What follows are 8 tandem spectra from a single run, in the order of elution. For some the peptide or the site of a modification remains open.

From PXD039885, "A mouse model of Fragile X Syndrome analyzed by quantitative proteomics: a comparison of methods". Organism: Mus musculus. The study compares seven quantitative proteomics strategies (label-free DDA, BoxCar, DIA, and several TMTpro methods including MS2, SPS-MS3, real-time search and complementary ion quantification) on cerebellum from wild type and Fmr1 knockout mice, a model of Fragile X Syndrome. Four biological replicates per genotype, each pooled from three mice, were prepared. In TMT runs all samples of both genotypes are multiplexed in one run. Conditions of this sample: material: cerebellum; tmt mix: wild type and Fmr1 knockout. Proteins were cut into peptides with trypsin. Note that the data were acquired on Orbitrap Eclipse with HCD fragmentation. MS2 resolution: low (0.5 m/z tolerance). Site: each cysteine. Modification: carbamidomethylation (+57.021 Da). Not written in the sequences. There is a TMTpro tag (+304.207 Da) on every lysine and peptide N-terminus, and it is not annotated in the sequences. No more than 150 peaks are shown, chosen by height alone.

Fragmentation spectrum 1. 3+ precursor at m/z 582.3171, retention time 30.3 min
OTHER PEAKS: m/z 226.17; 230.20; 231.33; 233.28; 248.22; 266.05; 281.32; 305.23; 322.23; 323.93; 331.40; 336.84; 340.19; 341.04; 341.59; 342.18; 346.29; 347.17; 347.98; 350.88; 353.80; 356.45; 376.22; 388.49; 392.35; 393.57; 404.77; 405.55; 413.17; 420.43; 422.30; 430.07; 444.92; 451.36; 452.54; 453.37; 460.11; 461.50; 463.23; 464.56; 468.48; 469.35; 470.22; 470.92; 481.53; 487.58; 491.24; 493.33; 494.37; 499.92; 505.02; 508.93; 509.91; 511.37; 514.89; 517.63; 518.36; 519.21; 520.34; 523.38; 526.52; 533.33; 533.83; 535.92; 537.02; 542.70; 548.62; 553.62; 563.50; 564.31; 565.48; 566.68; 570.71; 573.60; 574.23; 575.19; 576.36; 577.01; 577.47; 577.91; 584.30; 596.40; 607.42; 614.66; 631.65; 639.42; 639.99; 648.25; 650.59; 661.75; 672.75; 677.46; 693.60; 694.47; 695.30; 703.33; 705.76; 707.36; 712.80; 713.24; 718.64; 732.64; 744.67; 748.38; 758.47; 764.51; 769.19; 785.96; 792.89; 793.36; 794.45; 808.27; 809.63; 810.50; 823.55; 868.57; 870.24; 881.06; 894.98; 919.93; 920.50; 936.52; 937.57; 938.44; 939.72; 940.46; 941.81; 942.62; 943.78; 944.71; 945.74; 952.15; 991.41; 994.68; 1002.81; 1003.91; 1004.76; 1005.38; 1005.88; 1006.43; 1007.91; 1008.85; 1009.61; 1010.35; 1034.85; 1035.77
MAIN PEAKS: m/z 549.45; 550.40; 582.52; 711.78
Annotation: none made
Leading candidate: unknown
Measured neutral mass: 1743.929 Da

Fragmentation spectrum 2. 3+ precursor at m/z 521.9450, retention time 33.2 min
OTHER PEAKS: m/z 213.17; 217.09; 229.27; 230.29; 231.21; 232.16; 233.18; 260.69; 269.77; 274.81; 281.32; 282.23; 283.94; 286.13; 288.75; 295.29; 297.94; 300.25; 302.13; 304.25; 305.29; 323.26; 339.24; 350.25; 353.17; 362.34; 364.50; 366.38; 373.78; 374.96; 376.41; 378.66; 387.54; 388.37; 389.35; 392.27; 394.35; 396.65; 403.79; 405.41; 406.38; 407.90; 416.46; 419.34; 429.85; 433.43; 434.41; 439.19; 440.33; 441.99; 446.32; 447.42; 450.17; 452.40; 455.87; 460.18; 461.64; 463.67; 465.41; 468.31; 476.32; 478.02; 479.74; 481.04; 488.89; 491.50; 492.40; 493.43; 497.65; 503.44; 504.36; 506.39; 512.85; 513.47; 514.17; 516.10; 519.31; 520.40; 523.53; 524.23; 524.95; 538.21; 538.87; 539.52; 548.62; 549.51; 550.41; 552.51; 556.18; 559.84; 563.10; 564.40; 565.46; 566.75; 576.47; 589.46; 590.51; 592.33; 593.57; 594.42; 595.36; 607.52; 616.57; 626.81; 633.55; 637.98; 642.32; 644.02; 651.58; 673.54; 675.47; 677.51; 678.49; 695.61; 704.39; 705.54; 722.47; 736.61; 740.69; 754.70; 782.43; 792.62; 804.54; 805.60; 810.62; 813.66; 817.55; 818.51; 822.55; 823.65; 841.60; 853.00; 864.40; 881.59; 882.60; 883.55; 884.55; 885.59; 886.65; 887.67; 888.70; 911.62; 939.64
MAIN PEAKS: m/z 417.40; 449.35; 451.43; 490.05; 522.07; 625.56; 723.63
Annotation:
y1: 451.43
y1 M+1: 452.40
a2: 465.41
b2: 493.43
b3-H2O: 576.47
b3: 594.42
b3 M+1: 595.36
y3: 625.56
b4: 723.63
y5: 841.60
b6: 939.64
Leading candidate: GMTESESSK
Confidence in the match: 90%
PTMs: only the fixed ones; Elemental formula: C52[13C]14H112N12[15N]4O24S; Theoretical neutral mass: 1562.8107 Da; Measured neutral mass: 1562.813 Da

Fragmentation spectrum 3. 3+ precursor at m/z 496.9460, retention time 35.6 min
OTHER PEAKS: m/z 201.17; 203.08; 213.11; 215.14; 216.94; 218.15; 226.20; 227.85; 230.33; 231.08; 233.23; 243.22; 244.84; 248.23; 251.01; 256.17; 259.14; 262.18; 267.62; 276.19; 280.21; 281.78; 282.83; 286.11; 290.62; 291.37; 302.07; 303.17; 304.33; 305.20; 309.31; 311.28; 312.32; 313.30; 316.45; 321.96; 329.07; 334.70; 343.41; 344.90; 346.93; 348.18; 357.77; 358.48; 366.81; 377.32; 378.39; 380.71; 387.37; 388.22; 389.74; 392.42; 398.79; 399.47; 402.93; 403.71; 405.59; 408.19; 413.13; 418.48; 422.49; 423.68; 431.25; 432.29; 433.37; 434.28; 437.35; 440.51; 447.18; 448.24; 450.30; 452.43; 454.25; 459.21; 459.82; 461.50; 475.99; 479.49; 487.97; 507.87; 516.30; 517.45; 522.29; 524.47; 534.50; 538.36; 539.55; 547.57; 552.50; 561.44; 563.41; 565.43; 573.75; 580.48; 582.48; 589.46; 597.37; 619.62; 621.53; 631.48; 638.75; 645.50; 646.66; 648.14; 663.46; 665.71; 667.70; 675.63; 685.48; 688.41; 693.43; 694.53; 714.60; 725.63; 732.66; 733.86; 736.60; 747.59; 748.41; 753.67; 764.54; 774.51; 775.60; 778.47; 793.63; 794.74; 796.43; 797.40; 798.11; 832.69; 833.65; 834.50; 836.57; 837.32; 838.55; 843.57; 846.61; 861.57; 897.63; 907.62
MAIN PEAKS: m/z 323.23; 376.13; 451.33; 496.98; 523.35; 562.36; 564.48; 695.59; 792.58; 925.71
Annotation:
b2^2+: 262.18
b1: 376.13
b1 M+1: 377.32
b5^2+: 398.79
y1-H2O: 433.37
y1-H2O M+1: 434.28
y1: 451.33
y1 M+1: 452.43
b2: 523.35
b2 M+1: 524.47
b3-H2O: 562.36
b3-H2O M+1: 563.41
y2: 564.48
y2 M+1: 565.43
b3: 580.48
y3: 693.43
y3 M+1: 694.53
b4: 695.59
b5: 796.43
b5 M+1: 797.40
b6: 925.71
Leading candidate: AM[Oxidation]GDTEIK
Confidence in the match: 90%
PTMs: oxidation on M2; Elemental formula: C51[13C]14H111N11[15N]4O21S; Theoretical neutral mass: 1487.8151 Da; Measured neutral mass: 1487.816 Da

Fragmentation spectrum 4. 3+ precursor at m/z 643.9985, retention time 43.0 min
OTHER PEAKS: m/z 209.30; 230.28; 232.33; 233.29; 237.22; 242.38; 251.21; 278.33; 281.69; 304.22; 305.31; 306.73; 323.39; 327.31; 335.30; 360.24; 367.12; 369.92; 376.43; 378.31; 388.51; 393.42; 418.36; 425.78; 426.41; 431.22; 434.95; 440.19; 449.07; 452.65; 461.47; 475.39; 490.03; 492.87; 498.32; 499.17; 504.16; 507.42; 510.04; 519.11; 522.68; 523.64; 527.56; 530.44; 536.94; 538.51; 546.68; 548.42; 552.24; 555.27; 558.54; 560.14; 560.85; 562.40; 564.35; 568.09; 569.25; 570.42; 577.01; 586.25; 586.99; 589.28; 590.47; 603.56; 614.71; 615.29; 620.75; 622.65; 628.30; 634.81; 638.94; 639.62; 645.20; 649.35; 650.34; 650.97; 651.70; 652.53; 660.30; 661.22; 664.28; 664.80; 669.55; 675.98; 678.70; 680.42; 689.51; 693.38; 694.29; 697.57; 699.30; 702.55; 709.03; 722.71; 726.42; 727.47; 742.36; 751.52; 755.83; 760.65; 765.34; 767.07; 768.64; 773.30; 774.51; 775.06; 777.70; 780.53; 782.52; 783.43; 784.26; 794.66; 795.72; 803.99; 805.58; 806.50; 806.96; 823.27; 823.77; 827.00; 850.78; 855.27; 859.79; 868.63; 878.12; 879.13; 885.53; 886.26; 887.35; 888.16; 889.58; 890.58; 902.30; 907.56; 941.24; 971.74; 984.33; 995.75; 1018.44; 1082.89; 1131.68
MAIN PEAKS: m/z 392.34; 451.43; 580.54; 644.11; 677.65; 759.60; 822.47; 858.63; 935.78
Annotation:
y2: 304.22
b1: 392.34
b1 M+1: 393.42
y9^2+: 498.32
b2: 507.42
b7^2+: 536.94
y10^2+: 555.27
y11^2+: 590.47
y5: 603.56
b9^2+: 615.29
y6: 702.55
b4: 751.52
y7: 759.60
y7 M+1: 760.65
b5: 822.47
y8: 858.63
y8 M+1: 859.79
b6: 935.78
y9: 995.75
Leading candidate: SDEDALHVGVGLEER
Confidence in the match: 90%
PTMs: only the fixed ones; Elemental formula: C75[13C]7H133N21[15N]2O30; Theoretical neutral mass: 1928.9764 Da; Measured neutral mass: 1928.974 Da

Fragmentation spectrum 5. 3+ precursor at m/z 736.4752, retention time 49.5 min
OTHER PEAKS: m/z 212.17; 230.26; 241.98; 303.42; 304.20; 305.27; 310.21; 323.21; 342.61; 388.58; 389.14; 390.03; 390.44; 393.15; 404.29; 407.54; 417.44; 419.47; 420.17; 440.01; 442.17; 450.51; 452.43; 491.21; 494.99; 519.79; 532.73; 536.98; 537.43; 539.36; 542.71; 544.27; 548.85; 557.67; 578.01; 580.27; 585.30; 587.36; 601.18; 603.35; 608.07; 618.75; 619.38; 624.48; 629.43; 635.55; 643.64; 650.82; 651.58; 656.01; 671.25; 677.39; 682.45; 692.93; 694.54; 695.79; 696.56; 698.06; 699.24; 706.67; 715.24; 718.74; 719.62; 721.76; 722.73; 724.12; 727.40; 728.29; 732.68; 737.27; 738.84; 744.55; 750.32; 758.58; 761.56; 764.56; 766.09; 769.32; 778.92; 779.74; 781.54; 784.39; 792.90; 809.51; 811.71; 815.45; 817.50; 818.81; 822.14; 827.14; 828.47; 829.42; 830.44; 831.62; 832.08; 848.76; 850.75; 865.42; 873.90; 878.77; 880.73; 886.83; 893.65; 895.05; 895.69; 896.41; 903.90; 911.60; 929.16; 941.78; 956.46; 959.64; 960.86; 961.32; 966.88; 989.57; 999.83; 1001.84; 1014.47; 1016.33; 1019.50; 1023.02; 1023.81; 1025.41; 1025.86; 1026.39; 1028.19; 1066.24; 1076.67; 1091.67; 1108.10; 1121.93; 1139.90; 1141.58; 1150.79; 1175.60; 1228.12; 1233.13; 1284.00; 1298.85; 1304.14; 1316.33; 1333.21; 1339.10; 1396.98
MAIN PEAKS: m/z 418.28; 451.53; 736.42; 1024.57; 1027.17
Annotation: none made
Leading candidate: not identified
Measured neutral mass: 2206.404 Da

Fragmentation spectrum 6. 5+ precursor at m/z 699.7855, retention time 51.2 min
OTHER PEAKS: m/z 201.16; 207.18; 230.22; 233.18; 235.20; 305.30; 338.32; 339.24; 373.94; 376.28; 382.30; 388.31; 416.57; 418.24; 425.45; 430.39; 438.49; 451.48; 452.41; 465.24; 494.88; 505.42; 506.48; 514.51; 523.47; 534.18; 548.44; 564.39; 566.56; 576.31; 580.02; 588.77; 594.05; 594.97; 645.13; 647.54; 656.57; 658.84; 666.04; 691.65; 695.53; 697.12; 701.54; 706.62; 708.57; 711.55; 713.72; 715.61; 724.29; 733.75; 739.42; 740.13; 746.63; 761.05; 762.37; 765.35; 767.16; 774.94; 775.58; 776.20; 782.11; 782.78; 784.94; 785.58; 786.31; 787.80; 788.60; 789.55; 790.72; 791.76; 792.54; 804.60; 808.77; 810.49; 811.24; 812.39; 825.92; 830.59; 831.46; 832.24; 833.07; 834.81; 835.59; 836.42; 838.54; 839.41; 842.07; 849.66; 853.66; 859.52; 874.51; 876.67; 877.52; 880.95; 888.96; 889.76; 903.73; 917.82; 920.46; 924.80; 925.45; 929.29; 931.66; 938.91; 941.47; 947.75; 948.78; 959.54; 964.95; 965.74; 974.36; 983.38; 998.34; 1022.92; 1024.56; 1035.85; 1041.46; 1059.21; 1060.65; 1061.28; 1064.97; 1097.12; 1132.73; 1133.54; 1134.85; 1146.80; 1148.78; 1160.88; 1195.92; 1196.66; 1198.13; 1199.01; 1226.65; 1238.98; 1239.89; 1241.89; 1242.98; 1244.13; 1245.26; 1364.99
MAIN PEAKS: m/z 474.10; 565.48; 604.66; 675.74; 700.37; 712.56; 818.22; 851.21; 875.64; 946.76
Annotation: none made
Leading candidate: no peptide assigned
Measured neutral mass: 3493.891 Da

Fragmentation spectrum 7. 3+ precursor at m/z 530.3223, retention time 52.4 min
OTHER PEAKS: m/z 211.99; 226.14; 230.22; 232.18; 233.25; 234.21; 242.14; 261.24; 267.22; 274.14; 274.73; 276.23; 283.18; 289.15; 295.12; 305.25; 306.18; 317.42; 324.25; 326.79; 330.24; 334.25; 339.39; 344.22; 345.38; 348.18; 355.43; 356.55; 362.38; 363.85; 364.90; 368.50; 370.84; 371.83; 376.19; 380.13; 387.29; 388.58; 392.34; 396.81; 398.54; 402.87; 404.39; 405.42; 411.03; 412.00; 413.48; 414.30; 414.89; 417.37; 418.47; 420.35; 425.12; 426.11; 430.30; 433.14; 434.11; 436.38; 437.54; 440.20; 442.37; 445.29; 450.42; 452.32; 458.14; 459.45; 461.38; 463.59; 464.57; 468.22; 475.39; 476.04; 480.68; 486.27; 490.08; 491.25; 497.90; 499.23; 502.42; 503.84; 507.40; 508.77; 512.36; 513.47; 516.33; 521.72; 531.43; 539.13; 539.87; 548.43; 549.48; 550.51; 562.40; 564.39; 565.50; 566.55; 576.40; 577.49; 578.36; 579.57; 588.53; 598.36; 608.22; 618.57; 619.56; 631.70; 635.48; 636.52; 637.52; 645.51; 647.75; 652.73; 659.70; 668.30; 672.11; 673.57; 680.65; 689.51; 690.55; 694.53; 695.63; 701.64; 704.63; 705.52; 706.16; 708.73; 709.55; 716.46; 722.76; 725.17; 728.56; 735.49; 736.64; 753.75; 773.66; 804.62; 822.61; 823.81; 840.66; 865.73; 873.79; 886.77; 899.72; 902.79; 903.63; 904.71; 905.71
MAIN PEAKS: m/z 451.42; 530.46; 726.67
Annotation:
b1: 392.34
y1: 451.42
y1 M+1: 452.32
y2-NH3: 548.43
y2-NH3 M+1: 549.48
y2: 565.50
y2 M+1: 566.55
y3: 636.52
y3 M+1: 637.52
b5: 840.66
Leading candidate: SFITSIANK
Confidence in the match: 90%
PTMs: only the fixed ones; Elemental formula: C60[13C]14H123N13[15N]4O20; Theoretical neutral mass: 1587.9481 Da; Measured neutral mass: 1587.945 Da

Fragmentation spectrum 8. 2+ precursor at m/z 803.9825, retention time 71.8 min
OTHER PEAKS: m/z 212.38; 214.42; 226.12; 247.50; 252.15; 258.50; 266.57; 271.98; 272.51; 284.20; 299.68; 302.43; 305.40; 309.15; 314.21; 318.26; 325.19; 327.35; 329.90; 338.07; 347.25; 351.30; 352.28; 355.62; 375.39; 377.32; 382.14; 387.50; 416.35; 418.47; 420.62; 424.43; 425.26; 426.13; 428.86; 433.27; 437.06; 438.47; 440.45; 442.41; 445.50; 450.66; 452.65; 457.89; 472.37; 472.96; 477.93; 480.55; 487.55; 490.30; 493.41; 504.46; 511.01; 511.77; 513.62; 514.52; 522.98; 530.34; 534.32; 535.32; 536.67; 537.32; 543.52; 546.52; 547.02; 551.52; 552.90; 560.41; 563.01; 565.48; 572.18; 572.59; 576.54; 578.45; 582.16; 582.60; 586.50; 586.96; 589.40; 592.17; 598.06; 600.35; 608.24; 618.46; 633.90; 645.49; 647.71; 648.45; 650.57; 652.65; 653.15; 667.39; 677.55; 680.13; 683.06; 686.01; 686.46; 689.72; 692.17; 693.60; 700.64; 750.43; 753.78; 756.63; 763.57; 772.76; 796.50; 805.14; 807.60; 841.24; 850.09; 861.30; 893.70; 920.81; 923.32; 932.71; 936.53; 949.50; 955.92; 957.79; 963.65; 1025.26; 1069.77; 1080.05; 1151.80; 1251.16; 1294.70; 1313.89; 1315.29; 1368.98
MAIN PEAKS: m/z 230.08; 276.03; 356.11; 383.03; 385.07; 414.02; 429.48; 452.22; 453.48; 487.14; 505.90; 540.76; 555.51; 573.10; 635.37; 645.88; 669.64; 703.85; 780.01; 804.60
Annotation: none made
Leading candidate: unidentified
Measured neutral mass: 1605.950 Da